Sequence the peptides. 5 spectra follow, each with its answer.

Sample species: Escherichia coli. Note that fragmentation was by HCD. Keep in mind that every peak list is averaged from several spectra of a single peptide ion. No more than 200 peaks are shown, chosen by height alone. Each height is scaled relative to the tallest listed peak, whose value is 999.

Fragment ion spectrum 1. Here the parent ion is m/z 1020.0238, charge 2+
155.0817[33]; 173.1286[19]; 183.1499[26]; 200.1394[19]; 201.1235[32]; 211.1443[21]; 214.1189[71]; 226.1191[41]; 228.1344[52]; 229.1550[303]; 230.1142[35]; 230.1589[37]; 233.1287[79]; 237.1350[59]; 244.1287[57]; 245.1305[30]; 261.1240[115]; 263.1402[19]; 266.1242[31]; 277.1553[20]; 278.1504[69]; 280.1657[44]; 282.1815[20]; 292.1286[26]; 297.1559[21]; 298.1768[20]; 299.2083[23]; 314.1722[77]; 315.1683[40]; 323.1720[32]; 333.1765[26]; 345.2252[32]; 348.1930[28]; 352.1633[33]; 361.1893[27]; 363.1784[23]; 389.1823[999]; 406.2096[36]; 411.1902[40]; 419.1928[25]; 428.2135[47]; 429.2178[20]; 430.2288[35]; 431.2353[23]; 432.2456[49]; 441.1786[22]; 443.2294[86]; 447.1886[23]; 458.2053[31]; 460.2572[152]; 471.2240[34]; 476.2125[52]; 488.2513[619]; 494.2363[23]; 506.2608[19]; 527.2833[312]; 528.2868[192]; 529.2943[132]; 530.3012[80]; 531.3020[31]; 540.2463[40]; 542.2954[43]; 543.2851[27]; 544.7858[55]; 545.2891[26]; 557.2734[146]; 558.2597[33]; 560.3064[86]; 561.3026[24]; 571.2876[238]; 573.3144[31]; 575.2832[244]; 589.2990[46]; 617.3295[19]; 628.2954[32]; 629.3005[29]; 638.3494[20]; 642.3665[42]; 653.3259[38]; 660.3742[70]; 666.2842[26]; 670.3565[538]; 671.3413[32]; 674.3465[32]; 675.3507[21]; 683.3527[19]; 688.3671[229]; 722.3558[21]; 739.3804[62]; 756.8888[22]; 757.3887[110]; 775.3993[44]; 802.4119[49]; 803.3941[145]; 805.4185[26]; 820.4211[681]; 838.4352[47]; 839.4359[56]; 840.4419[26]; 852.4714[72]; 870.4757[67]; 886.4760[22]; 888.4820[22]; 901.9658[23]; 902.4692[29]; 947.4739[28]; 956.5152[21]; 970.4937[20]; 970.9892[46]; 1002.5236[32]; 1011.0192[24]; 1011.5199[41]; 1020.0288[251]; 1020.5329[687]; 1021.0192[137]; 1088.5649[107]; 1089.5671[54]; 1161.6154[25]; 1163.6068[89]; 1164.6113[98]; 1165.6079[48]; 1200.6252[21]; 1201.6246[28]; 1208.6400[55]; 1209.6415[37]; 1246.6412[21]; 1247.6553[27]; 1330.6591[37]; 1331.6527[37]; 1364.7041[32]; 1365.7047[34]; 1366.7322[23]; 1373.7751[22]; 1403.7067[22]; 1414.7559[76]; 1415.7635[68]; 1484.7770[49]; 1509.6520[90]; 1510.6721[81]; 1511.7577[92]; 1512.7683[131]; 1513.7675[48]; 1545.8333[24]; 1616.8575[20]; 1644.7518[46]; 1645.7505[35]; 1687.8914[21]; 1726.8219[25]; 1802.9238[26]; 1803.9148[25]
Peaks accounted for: 1161.6154 is y10; 1373.7751 is y12 +IV; 1545.8333 is y14 +GD; 1616.8575 is y15 +A; 1687.8914 is y16 +A; 1802.9238 is y17 +D; 901.9658 is y17++; 970.4937 is y18++ +H; 237.1350 is b2 +VH; 352.1633 is b3 +D; 494.2363 is b5 +AA; 666.2842 is b7 +GD; 244.1287 is y2-H2O; 947.4739 is b10-H2O; 1331.6527 is b13-H2O; 1011.0192 is prec-H2O++; 1011.5199 is prec-NH3++; 1020.0288 is prec++; 902.4692 is y17++ 13C; 1803.9148 is y17 13C
Peptide matches:
* VHDAAGDIVSLRDVIESDK (probable)

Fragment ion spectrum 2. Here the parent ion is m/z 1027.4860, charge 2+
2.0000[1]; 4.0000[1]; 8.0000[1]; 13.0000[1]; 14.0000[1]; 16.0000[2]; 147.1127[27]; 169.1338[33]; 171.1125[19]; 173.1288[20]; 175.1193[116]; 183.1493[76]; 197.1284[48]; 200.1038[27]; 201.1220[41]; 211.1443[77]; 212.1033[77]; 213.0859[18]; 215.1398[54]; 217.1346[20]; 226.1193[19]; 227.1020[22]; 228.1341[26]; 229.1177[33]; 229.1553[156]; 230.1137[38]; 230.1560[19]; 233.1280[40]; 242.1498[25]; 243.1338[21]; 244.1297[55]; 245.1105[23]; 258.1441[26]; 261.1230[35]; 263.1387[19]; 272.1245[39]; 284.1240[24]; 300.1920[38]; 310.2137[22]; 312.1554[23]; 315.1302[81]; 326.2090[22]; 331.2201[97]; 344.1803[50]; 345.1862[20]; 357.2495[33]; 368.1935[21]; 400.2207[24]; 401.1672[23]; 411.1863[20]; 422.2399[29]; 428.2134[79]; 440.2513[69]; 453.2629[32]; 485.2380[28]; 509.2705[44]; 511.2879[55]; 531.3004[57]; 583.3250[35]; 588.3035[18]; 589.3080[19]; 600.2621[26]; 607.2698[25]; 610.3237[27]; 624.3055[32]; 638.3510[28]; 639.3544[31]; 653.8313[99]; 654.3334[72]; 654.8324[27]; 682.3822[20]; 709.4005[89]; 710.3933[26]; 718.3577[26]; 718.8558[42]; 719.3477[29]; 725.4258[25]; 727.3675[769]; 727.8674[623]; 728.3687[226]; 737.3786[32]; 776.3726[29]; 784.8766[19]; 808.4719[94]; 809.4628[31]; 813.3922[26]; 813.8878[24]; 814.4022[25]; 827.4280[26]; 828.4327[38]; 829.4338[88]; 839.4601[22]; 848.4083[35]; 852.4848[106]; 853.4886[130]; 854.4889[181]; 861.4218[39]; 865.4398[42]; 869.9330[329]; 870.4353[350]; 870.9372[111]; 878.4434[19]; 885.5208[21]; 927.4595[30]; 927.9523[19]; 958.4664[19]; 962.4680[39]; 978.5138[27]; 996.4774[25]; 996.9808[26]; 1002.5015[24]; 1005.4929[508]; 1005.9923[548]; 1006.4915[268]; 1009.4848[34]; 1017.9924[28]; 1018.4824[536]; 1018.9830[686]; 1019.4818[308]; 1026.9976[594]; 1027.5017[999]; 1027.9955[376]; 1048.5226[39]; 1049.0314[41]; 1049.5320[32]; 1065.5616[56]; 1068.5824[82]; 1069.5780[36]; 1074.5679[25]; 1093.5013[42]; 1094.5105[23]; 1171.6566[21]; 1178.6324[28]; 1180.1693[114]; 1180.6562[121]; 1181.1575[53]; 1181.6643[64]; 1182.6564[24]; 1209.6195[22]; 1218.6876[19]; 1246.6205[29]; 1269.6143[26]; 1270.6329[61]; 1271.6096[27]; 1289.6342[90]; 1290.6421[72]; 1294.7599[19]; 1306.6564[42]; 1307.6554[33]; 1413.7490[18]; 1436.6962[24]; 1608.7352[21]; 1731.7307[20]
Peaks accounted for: 175.1193 is y1 +R; 331.2201 is y2 +R; 531.3004 is y4 +AE; 878.4434 is y7 +FAE; 1306.6564 is y11; 653.8313 is y11++; 727.3675 is y12++ +F; 784.8766 is y13++ +D; 813.3922 is y14++ +G; 869.9330 is y15++ +L; 861.4218 is y7-NH3; 962.4680 is y8-NH3; 1093.5013 is y9-NH3; 1289.6342 is y11-NH3; 1436.6962 is y12-NH3; 718.3577 is y12-H2O++; 718.8558 is y12-NH3++; 776.3726 is y13-NH3++; 1608.7352 is y14-NH3; 411.1863 is b4-H2O; 1018.4824 is prec-H2O++; 272.1245 is int(AEA); 401.1672 is int(AEAE); 654.3334 is y11++ 13C; 654.8324 is y11++ 13C2; 719.3477 is y12-NH3++ 13C; 727.8674 is y12++ 13C; 728.3687 is y12++ 13C2; 813.8878 is y14++ 13C; 814.4022 is y14++ 13C2; 870.4353 is y15++ 13C; 870.9372 is y15++ 13C2; 1018.9830 is prec-H2O++ 13C; 1019.4818 is prec-H2O++ 13C2; 1094.5105 is y9-NH3 13C; 1290.6421 is y11-NH3 13C; 1307.6554 is y11 13C
Peptide matches:
* GVD(co2)LGDFPVMTFAEAERR (probable)

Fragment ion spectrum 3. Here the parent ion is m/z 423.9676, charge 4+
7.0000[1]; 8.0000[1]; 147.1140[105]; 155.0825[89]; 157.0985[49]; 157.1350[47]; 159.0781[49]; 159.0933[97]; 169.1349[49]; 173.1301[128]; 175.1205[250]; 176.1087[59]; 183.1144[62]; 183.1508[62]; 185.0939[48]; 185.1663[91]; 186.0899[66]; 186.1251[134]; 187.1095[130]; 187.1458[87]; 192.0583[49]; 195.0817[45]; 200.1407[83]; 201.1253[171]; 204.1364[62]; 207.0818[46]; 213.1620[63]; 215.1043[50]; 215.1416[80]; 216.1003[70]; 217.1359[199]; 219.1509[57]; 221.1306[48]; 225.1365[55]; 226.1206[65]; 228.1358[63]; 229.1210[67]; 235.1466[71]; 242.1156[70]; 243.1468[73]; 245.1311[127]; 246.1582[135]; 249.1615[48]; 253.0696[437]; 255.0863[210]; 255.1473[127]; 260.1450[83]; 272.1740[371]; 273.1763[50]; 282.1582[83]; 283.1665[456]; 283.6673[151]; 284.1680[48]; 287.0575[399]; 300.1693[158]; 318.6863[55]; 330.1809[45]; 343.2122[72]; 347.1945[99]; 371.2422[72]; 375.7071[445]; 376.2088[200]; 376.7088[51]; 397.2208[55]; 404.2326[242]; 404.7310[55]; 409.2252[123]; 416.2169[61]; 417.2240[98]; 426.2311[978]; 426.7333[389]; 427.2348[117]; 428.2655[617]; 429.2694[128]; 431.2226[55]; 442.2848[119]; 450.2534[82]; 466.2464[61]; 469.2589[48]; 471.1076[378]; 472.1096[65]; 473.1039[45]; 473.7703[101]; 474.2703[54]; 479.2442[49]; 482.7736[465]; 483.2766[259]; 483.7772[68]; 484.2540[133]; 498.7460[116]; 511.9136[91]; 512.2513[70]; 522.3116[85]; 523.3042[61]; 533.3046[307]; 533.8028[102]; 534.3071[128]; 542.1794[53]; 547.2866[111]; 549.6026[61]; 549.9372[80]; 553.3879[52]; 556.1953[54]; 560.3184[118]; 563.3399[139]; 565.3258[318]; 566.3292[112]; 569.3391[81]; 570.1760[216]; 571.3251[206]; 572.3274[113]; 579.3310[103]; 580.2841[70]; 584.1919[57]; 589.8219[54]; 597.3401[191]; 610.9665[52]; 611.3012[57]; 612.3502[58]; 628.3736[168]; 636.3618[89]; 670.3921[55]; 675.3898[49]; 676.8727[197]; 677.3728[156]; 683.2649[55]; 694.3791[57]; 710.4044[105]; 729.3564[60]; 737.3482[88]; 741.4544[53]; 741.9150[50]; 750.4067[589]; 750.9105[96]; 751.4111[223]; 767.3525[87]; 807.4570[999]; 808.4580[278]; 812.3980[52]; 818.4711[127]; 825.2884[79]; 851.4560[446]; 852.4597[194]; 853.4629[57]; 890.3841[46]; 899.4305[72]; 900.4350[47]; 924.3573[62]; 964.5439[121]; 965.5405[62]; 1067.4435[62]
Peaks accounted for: 175.1205 is y1 +R; 272.1740 is y2 +P; 371.2422 is y3 +V; 186.1251 is y3++; 428.2655 is y4 +G; 565.3258 is y5 +H; 283.1665 is y5++; 636.3618 is y6 +A; 318.6863 is y6++; 347.1945 is y7++ +G; 750.4067 is y8 +G; 375.7071 is y8++; 851.4560 is y9 +T; 426.2311 is y9++; 964.5439 is y10 +L; 482.7736 is y10++; 589.8219 is y12++ +DV; 155.0825 is b2 +GP; 242.1156 is b3 +S; 255.1473 is y2-NH3; 417.2240 is y9-H2O++; 473.7703 is y10-H2O++; 523.3042 is y11-H2O++; 186.0899 is int(GGA); 216.1003 is int(TGG); 273.1763 is y2 13C; 283.6673 is y5++ 13C; 284.1680 is y5++ 13C2; 376.2088 is y8++ 13C; 376.7088 is y8++ 13C2; 426.7333 is y9++ 13C; 427.2348 is y9++ 13C2; 429.2694 is y4 13C; 474.2703 is y10-H2O++ 13C; 483.2766 is y10++ 13C; 483.7772 is y10++ 13C2; 566.3292 is y5 13C; 751.4111 is y8 13C; 852.4597 is y9 13C; 853.4629 is y9 13C2; 965.5405 is y10 13C
Peptide matches:
* GPSIC(cam)DVLTGGAHGVPR (confident)

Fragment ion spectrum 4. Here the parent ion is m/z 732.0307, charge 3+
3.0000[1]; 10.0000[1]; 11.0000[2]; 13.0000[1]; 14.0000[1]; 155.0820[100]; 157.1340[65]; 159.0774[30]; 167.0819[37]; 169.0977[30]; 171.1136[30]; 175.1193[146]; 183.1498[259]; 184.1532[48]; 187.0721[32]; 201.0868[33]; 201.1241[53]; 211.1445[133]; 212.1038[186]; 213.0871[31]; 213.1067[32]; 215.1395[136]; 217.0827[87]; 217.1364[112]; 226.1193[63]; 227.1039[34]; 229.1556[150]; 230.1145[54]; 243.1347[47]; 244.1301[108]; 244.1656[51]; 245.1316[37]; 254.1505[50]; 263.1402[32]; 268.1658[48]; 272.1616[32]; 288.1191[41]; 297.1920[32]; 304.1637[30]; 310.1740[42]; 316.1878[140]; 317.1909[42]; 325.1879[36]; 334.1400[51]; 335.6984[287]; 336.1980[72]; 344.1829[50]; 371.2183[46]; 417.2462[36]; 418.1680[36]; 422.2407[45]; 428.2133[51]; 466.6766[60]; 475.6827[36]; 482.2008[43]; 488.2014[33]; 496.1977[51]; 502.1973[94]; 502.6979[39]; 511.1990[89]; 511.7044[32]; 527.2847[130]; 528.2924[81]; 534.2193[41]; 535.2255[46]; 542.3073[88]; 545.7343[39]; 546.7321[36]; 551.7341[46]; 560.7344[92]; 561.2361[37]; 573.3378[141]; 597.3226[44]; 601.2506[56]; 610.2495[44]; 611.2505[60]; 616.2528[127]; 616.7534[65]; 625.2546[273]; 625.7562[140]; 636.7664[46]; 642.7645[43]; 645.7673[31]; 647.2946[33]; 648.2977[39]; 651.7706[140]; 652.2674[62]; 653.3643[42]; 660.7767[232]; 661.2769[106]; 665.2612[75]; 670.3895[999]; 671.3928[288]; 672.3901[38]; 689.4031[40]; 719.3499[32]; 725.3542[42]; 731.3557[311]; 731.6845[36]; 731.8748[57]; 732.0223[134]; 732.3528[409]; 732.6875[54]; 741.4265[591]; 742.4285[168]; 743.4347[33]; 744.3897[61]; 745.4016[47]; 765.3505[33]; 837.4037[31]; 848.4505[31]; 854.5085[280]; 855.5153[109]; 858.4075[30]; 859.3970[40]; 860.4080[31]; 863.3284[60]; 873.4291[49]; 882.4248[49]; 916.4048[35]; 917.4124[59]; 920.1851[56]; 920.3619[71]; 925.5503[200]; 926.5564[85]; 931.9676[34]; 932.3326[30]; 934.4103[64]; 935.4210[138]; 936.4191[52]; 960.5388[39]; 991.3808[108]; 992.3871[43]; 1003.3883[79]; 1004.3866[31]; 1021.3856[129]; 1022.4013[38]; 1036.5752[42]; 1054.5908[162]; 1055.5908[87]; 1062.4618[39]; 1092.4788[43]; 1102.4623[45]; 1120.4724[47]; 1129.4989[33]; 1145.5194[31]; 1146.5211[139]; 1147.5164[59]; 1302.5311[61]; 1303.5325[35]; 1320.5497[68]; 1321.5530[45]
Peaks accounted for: 175.1193 is y1 +R; 304.1637 is y2 +E; 417.2462 is y3 +I; 573.3378 is y5 +GV; 670.3895 is y6 +P; 335.6984 is y6++; 741.4265 is y7 +A; 371.2183 is y7++; 854.5085 is y8 +I; 925.5503 is y9 +A; 1054.5908 is y10 +E; 155.0820 is b2 +GP; 268.1658 is b3 +L; 653.3643 is y6-NH3; 1036.5752 is y10-H2O; 732.0223 is prec+++; 226.1193 is int(APG); 254.1505 is int(PGV); 325.1879 is int(APGV); 336.1980 is y6++ 13C; 671.3928 is y6 13C; 672.3901 is y6 13C2; 742.4285 is y7 13C; 743.4347 is y7 13C2; 855.5153 is y8 13C; 926.5564 is y9 13C; 1055.5908 is y10 13C
Peptide matches:
* GPLDHD(co2)GFSAVEAIAPGVIER (confident)

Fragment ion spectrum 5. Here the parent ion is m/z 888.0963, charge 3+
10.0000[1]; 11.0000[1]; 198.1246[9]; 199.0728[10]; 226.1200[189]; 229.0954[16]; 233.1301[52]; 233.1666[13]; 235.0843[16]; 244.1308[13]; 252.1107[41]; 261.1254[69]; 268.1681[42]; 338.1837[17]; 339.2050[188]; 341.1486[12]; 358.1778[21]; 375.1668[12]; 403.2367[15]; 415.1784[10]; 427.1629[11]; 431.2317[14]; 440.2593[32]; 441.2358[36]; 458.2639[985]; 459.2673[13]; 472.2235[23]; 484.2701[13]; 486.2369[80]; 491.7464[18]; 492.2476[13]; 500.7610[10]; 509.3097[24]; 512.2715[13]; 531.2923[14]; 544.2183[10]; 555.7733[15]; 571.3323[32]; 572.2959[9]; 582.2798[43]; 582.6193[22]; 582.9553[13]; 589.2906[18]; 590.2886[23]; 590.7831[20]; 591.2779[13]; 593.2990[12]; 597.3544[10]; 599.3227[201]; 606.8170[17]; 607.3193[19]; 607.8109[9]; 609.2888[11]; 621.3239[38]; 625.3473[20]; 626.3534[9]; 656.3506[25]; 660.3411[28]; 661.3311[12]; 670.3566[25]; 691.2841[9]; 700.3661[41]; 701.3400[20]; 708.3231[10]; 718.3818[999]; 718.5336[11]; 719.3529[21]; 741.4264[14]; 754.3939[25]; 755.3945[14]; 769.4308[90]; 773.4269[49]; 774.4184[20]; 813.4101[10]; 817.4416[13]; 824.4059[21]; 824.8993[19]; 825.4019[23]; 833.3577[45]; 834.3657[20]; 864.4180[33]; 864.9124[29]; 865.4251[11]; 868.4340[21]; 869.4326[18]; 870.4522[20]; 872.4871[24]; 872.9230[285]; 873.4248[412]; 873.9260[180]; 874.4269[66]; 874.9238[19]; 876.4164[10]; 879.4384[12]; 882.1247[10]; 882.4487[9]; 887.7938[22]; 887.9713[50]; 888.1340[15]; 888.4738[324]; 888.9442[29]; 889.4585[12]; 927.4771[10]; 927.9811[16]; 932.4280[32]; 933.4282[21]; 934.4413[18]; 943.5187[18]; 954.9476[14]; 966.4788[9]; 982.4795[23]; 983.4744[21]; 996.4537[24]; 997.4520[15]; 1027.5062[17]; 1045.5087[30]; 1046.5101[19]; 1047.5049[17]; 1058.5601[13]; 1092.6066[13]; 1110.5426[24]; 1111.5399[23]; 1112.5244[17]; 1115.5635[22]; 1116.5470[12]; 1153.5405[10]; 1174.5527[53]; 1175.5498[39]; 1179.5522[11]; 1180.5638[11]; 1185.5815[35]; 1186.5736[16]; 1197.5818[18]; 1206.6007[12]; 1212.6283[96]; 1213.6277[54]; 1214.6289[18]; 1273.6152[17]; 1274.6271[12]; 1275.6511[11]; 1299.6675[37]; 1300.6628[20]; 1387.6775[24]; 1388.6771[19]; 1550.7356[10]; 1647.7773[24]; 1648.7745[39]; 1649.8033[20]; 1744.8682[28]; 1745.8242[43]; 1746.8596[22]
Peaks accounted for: 531.2923 is y4; 660.3411 is y5 +E; 773.4269 is y6 +I; 872.4871 is y7 +V; 943.5187 is y8 +A; 1058.5601 is y9 +D; 1115.5635 is y10 +G; 1212.6283 is y11 +P; 606.8170 is y11++; 1299.6675 is y12 +S; 252.1107 is b2 +NH; 415.1784 is b3 +Y; 544.2183 is b4 +E; 691.2841 is b5 +F; 1197.5818 is y21-NH3++; 235.0843 is b2-NH3; 609.2888 is b10-H2O++; 607.3193 is y11++ 13C; 607.8109 is y11++ 13C2; 774.4184 is y6 13C; 1213.6277 is y11 13C; 1214.6289 is y11 13C2; 1300.6628 is y12 13C
Peptide matches:
* NHYEFKDITSQSPGDAVIELNER (probable)